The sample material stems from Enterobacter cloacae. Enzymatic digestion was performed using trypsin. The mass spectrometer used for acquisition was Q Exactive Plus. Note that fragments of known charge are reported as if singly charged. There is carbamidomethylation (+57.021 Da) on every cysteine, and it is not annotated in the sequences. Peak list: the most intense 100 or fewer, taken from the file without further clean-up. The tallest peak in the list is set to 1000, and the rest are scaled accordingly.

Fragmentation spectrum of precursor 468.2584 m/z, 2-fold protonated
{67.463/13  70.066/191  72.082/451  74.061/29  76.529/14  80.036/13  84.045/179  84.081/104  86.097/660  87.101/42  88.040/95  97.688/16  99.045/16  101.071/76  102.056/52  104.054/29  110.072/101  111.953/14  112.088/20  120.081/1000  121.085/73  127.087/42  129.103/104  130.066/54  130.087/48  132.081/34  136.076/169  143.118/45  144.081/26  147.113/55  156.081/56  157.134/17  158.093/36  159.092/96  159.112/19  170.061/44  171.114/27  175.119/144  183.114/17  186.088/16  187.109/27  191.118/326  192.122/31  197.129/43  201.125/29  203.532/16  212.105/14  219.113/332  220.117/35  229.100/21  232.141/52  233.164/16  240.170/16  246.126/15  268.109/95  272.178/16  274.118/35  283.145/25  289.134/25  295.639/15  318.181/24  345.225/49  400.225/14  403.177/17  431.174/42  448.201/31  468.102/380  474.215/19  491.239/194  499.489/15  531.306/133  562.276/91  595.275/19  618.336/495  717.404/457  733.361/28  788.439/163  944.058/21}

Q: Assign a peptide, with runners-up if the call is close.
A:
1) FAVSWLGR, confident

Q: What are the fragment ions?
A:
175.119  y1 +R
232.141  y2 +G
345.225  y3 +L
531.306  y4 +W
618.336  y5 +S
717.404  y6 +V
788.439  y7 +A
219.113  b2 +FA
318.181  b3 +V
158.093  y1-NH3
191.118  a2
143.118  int AV-CO
159.112  int VS-CO
171.114  int AV
187.109  int VS
246.126  int SW-CO
274.118  int SW
72.082  imm V
86.097  imm L/I
112.088  imm R-NH3
120.081  imm F
159.092  imm W
87.101  imm L/I 13C
121.085  imm F 13C
192.122  a2 13C
220.117  b2 13C

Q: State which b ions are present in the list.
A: b2 and b3.

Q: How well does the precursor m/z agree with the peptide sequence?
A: theoretical_mz=468.2585; error=-0.3 ppm.

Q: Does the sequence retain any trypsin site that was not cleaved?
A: None were missed.

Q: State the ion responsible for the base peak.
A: It is imm F at m/z 120.081: the immonium ion of phenylalanine.